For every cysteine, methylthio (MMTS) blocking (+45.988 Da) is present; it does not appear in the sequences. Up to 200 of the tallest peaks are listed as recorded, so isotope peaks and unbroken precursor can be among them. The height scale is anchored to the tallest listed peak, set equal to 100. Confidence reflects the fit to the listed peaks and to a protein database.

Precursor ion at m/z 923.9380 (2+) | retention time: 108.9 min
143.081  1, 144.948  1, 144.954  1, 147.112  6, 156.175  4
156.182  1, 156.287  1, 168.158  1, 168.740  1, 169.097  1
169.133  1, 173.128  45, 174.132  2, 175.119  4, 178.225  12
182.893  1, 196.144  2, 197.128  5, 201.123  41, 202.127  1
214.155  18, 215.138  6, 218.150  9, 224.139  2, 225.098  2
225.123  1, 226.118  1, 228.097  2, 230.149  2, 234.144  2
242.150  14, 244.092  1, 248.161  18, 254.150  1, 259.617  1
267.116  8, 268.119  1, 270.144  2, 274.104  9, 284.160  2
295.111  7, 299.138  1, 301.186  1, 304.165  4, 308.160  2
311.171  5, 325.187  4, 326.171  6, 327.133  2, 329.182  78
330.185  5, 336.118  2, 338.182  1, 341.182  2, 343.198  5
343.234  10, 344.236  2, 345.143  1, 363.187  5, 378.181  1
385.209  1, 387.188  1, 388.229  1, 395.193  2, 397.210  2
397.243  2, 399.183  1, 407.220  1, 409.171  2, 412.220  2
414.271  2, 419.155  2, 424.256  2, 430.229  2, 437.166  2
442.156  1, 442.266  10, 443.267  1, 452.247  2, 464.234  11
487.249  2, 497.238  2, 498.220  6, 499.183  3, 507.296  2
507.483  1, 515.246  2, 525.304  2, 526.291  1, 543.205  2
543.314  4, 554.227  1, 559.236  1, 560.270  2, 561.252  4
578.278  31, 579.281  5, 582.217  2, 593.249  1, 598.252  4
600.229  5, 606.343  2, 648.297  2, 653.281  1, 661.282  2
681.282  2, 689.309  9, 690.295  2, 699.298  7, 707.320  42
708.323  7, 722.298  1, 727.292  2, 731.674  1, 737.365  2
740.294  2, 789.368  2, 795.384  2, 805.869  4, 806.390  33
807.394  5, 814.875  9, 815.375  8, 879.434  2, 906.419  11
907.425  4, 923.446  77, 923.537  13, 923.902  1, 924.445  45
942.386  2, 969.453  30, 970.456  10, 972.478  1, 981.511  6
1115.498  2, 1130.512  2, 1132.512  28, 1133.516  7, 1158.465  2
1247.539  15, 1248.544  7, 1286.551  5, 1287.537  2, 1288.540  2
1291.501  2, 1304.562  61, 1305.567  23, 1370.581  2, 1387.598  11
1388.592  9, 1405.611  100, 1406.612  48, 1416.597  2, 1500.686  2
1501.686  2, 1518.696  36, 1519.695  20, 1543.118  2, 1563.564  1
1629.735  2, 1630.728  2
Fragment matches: y1 at 147.112 | y2 at 248.161 | y3 at 363.187 | y4 at 464.234 | y5 at 578.278 | y6 at 707.320 | y7 at 806.390 | y8 at 969.453 | y9 at 1132.512 | y10 at 1247.539 | y11 at 1304.562 | y12 at 1405.611 | y13 at 1518.696 | b2 at 201.123 | b3 at 329.182 | b4 at 442.266 | b5 at 543.314 | y2-H2O at 230.149 | y5-H2O at 560.270 | y5-NH3 at 561.252 | y6-H2O at 689.309 | y6-NH3 at 690.295 | y7-NH3 at 789.368 | y9-NH3 at 1115.498 | y11-H2O at 1286.551 | y11-NH3 at 1287.537 | y12-H2O at 1387.598 | y13-H2O at 1500.686 | y14-NH3 at 1629.735 | y14-H2O++ at 814.875 | b3-H2O at 311.171 | b4-H2O at 424.256 | b5-H2O at 525.304 | b5-NH3 at 526.291 | a2 at 173.128 | a3 at 301.186 | a4 at 414.271 | IT-H2O internal at 197.128 | LQ-CO internal at 214.155 | IT internal at 215.138 | LQ internal at 242.150 | EN internal at 244.092 | TGD internal at 274.104 | YY-CO internal at 299.138 | QIT-H2O internal at 325.187 | YY internal at 327.133 | GDY internal at 336.118 | QIT internal at 343.198 | ENT internal at 345.143 | ITGD internal at 387.188 | TGDY internal at 437.166 | GDYY internal at 499.183 | a2 13C at 174.132 | b2 13C at 202.127 | b3 13C at 330.185 | b4 13C at 443.267 | y5 13C at 579.281 | y6 13C at 708.323 | y7 13C at 807.394 | y14-H2O++ 13C at 815.375 | y8 13C at 970.456 | y9 13C at 1133.516 | y10 13C at 1248.544 | y11-NH3 13C at 1288.540 | y11 13C at 1305.567 | y12-H2O 13C at 1388.592 | y12 13C at 1406.612 | y13-H2O 13C at 1501.686 | y13 13C at 1519.695 | y14-NH3 13C at 1630.728
Matches:
* SLQITGDYYVENTDTK, almost certain, 99%
Mods: none | Intensity explained: 71% | Observed mass: 1845.861 Da | Residues whose order the peaks leave open: S1-L2

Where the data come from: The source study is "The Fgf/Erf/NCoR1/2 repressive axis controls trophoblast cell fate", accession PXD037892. The material is from Mus musculus. Conditions of this sample: strain: TSGFP trophoblast stem cell line; material: trophoblast stem cells; genotype: Tbl1x-3xFlag overexpression; treatment: PD0325901; dose: 3 µM; extract: anti-FLAG co-immunoprecipitation of nuclear extract, on-bead digest; method: Orbitrap Fusion Lumos. The enzyme used for digestion was trypsin. For these spectra the fragmentation method was HCD.